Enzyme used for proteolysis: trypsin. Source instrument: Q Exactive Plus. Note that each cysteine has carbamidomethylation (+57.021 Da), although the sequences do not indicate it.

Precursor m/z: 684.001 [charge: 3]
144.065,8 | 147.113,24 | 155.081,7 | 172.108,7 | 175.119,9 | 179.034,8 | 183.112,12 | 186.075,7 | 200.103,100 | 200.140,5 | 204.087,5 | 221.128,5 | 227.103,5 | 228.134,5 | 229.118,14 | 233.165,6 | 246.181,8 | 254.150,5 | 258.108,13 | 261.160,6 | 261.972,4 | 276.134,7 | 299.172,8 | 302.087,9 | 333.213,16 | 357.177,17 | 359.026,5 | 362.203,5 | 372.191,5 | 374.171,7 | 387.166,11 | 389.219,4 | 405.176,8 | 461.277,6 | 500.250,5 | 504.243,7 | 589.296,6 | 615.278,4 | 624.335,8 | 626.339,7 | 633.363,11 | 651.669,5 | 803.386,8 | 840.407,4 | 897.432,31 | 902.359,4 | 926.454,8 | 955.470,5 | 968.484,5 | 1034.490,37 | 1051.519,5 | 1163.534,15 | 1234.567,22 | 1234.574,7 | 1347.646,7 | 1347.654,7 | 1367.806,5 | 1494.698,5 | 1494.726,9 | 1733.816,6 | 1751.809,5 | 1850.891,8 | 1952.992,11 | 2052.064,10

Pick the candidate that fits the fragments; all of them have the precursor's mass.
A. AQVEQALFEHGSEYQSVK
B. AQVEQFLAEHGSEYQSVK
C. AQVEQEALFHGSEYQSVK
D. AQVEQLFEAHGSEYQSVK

Choose B, AQVEQFLAEHGSEYQSVK.

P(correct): 99%
Ions assigned:
- y(1), 147.113
- a(2), 172.108
- b(2), 200.103
- int(QV-28), 200.140
- int(QV), 228.134
- int(VE), 229.118
- int(FL-28), 233.165
- y(2), 246.181
- int(EQ), 258.108
- int(FL), 261.160
- int(QF), 276.134
- b(3), 299.172
- y(3), 333.213
- int(QVE), 357.177
- int(EQF-18), 387.166
- int(QFL), 389.219
- int(EQF), 405.176
- y(4), 461.277
- int(VEQF), 504.243
- y(5), 624.335
- y(14)-17(2+), 803.386
- y(7), 840.407
- y(8), 897.432
- y(9), 1034.490
- y(10), 1163.534
- y(11), 1234.567
- y(12), 1347.654
- y(13), 1494.726
- y(15)-18, 1733.816
- y(15), 1751.809
- y(16), 1850.891